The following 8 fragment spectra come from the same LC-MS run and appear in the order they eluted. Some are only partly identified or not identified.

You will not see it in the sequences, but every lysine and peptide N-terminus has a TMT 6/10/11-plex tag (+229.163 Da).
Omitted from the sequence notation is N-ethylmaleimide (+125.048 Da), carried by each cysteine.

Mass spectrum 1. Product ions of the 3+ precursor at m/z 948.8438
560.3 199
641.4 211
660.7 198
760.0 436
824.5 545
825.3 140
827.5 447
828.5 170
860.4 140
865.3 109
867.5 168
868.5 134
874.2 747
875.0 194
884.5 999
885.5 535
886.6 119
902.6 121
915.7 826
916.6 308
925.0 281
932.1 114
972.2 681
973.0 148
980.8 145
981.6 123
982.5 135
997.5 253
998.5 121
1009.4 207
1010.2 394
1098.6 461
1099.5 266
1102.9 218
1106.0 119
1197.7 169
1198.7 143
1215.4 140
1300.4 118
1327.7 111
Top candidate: VIAQPEN[+0.9840]HAEAQEVTIGPQSVAVAR, 75%
Neutral mass: 2843.510 Da
Fragment assignments: 560.3 b(8)++ | 641.4 b(4) | 760.0 b(12)++ | 824.5 b(13)++ | 827.5 y(8) | 828.5 y(8) isotope | 867.5 b(6) | 874.2 b(14)++ | 884.5 y(9) | 885.5 y(9) isotope | 915.7 b(15)-H2O++ | 925.0 b(15)++ | 932.1 y(18)++ | 982.5 b(7) | 997.5 y(10) | 998.5 y(10) isotope | 1009.4 b(17)++ | 1098.6 y(11) | 1099.5 y(11) isotope | 1102.9 y(21)++ | 1197.7 y(12) | 1198.7 y(12) isotope | 1215.4 b(21)++ | 1300.4 b(23)++

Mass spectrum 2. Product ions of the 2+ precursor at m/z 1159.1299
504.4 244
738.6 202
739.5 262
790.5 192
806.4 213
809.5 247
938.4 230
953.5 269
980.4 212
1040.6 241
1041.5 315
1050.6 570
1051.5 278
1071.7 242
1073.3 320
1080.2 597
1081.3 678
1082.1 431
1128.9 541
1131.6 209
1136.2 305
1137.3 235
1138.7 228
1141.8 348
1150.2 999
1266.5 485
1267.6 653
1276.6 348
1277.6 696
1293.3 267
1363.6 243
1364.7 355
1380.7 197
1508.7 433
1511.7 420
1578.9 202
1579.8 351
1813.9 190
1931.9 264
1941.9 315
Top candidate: RFGSEFSPELQ[+0.9840]ASFQK, 90%
Modifications: deamidation on Q11 | Organism: Bos taurus | Neutral mass: 2316.245 Da | Residues whose order the peaks leave open: F2-E5, P8-E9, S13-F14
Fragment assignments: 504.4 y(2) | 738.6 y(4) | 790.5 b(12)++ | 806.4 b(5) | 809.5 y(5) | 938.4 y(6) | 953.5 b(6) | 1040.6 b(7) | 1051.5 y(7) | 1150.2 prec-H2O++ | 1266.5 b(9) | 1277.6 y(9) | 1364.7 y(10) | 1508.7 b(11) | 1511.7 y(11) | 1579.8 b(12) | 1813.9 b(14) | 1931.9 y(15) | 1941.9 b(15)

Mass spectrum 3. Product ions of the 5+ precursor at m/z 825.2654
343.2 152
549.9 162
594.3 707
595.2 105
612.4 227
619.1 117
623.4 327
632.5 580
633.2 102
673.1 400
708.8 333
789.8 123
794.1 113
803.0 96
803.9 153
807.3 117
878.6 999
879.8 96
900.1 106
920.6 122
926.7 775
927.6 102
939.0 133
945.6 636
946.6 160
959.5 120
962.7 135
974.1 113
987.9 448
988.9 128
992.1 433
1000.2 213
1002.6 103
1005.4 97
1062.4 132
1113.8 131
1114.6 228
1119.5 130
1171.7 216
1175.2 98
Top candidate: LPGDKEFVPWQQDLDDSVKPAQQARPTVIR as its M+1 isotope, 90%
Modifications: only the fixed ones | Organism: Mus musculus | Neutral mass: 4121.291 Da (M+1 peak) | Residues whose order the peaks leave open: P2-D4, K5-E6, P9-Q11, L14-D15, S17-K19, P20-R30
Fragment assignments: 343.2 b(1) | 549.9 b(6)++ | 594.3 b(4)-H2O | 595.2 b(4)-H2O isotope | 612.4 b(4) | 619.1 y(11)++ | 623.4 b(7)++ | 632.5 y(15)+++ | 673.1 b(8)++ | 708.8 y(17)+++ | 789.8 y(19)+++ | 878.6 b(11)++ | 926.7 y(22)+++ | 962.7 b(19)+++ | 1000.2 b(13)++ | 1062.4 y(17)++ | 1119.5 y(18)++ | 1171.7 b(16)++

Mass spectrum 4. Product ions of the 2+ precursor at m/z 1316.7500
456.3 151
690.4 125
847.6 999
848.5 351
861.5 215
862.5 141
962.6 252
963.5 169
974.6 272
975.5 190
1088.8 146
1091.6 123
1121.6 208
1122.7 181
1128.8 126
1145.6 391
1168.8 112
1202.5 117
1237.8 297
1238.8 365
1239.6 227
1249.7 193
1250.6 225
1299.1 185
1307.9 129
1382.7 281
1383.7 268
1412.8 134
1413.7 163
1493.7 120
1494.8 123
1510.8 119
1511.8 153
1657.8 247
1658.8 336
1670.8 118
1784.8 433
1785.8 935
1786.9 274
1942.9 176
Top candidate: IIFSGNLFQYQEDNKK as its M+1 isotope, 95%
Modifications: only the fixed ones | Organism: Mus musculus | Neutral mass: 2631.485 Da (M+1 peak) | Residues whose order the peaks leave open: F3-S4, G5-N6, N14-K15
Fragment assignments: 456.3 b(2) | 690.4 b(4) | 847.6 y(3) | 848.5 y(3) isotope | 861.5 b(6) | 862.5 b(6) isotope | 962.6 y(4) | 963.5 y(4) isotope | 974.6 b(7) | 975.5 b(7) isotope | 1088.8 y(14)++ | 1091.6 y(5) | 1121.6 b(8) | 1122.7 b(8) isotope | 1128.8 b(15)++ | 1145.6 y(15)++ | 1249.7 b(9) | 1382.7 y(7) | 1383.7 y(7) isotope | 1412.8 b(10) | 1493.7 y(8)-NH3 | 1494.8 y(8)-NH3 isotope | 1510.8 y(8) | 1657.8 y(9) | 1784.8 b(13)

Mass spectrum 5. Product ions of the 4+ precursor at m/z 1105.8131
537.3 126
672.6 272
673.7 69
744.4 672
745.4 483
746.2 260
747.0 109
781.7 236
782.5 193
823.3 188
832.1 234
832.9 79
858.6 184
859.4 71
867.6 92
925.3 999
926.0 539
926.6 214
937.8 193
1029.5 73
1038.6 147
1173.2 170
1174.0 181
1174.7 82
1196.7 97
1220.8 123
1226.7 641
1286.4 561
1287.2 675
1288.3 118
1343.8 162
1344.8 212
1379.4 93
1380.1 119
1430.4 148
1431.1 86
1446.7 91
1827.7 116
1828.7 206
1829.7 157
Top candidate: KEIEDAAQ[+0.9840]FATADPEPPLEELGYHIYSSDPPFEVR, 20% / KEIEDAAQFATADPEPPLEELGYHIYSSDPPFEVR as its M+1 isotope, 15%
Neutral mass: 4419.223 Da
Fragment assignments (best match): 537.3 b(5)++ | 744.4 y(6) | 925.3 b(13)++ | 1029.5 b(15)-H2O++ | 1038.6 b(15)++ | 1173.2 y(20)++ | 1196.7 y(10) | 1226.7 b(29)+++ | 1286.4 y(22)++ | 1343.8 y(23)++ | 1344.8 b(8) | 1379.4 y(24)++ | 1446.7 y(12)

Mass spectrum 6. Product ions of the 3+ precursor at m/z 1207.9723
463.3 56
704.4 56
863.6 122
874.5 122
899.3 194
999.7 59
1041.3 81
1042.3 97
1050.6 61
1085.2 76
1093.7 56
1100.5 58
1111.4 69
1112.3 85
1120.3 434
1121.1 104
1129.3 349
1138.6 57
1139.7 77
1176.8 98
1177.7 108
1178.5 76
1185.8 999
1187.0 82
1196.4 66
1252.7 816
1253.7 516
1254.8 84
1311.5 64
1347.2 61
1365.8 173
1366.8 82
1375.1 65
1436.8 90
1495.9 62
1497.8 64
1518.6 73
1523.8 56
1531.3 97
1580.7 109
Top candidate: EVESVTPEHCIFASNTSALPIN[-17.0265]QIAAVSK, 25% / EVESVTPEHCIFASNTSALPINQ[-17.0265]IAAVSK, 10%
Neutral mass: 3620.895 Da
Fragment assignments (best match): 463.3 y(2) | 704.4 y(5) | 863.6 b(12)++ | 874.5 b(6) | 899.3 b(13)++ | 999.7 b(15)++ | 1041.3 b(16)-H2O++ or b(16)-NH3++ | 1093.7 b(17)++ | 1100.5 b(8) | 1129.3 b(18)++ | 1138.6 y(9)-NH3 | 1176.8 b(19)-H2O++ | 1185.8 b(19)++ | 1252.7 y(10) | 1253.7 y(10) isotope | 1365.8 y(11) | 1366.8 y(11) isotope | 1436.8 y(12) | 1518.6 y(26)++ | 1523.8 y(13) | 1580.7 b(27)++

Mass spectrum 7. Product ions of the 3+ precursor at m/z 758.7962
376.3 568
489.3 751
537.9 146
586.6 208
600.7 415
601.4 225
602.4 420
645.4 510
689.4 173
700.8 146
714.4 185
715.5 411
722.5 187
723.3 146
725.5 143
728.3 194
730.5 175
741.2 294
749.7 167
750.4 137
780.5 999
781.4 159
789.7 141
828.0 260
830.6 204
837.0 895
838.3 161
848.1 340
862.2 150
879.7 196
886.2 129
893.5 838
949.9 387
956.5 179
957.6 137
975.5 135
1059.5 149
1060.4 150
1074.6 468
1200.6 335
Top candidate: RIEQLSPFPFDLLLK, 99%
Modifications: only the fixed ones | Organism: Mus musculus | Neutral mass: 2273.367 Da | Residues whose order the peaks leave open: R1-S6, P7-F8, P9-F10
Fragment assignments: 376.3 y(1) | 489.3 y(2) | 537.9 y(7)++ | 600.7 b(8)++ | 602.4 y(3) | 714.4 b(10)-NH3++ or b(10)-H2O++ | 715.5 y(4) | 780.5 b(11)++ | 828.0 b(12)-H2O++ | 830.6 y(5) | 837.0 b(12)++ | 879.7 y(13)-H2O++ | 893.5 b(13)++ | 949.9 b(14)++ | 956.5 b(6) | 957.6 b(6) isotope | 1074.6 y(7) | 1200.6 b(8)

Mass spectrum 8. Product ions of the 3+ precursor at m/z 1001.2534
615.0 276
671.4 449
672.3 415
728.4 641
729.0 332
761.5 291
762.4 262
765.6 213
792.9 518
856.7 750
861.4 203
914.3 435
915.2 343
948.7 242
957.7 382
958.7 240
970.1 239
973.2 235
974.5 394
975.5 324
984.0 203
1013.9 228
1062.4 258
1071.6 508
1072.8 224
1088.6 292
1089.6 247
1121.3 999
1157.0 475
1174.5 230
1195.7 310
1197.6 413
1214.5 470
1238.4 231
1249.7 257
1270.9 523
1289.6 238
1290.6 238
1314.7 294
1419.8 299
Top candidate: KIISLSQLLQEDSLN[+0.9840]VADLSSLR, 50% / KIISLSQLLQ[+0.9840]EDSLNVADLSSLR, 25% / KIISLSQ[+0.9840]LLQEDSLNVADLSSLR, 10%
Organism: Mus musculus | Neutral mass: 3000.738 Da
Fragment assignments (best match): 615.0 b(7)++ | 671.4 b(8)++ | 728.4 b(9)++ | 761.5 y(7) | 765.6 y(14)-H2O++ | 856.7 b(11)++ | 914.3 b(12)++ | 948.7 b(13)-H2O++ | 957.7 b(13)++ | 1013.9 b(5) or b(14)++ | 1071.6 b(15)++ | 1088.6 y(10) | 1089.6 y(10) isotope | 1121.3 b(16)++ | 1157.0 b(17)++ | 1214.5 b(18)++ | 1270.9 b(19)++ | 1290.6 y(12) | 1314.7 b(20)++ | 1419.8 y(13)

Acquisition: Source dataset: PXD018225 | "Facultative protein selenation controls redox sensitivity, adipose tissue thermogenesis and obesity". Taxonomy: Mus musculus. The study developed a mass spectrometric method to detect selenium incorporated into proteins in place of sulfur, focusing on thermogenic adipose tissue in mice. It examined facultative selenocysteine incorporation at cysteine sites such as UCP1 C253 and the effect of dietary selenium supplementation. Protein cleavage by trypsin. Acquired on LTQ Orbitrap Velos with CID. Low-resolution MS/MS; allow 0.5 m/z on fragment masses.